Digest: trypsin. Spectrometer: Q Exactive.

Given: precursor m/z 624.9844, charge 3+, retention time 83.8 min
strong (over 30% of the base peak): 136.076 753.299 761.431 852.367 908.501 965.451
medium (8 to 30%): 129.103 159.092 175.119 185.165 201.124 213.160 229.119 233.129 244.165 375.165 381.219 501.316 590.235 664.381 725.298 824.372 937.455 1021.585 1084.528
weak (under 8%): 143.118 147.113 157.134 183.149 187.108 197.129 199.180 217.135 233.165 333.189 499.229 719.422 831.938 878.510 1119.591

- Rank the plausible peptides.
  RTDGC(cam)YVLFPYNLVR
Conf.: 0.99

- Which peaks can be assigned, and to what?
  [(175.12, "y1"), (501.32, "y4"), (664.38, "y5"), (761.43, "y6"), (381.22, "y6++"), (908.50, "y7"), (1021.59, "y8"), (590.24, "b5"), (753.30, "b6"), (852.37, "b7"), (965.45, "b8"), (824.37, "a7"), (937.46, "a8"), (185.17, "VL-CO internal"), (213.16, "VL internal"), (375.17, "PYN internal"), (136.08, "imm. Y")]

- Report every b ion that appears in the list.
  b5, b6, b7 and b8.

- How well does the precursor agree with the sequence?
  The m/z calculates to 624.9857, so the error is -2.1 ppm.

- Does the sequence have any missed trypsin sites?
  1 missed, following R1.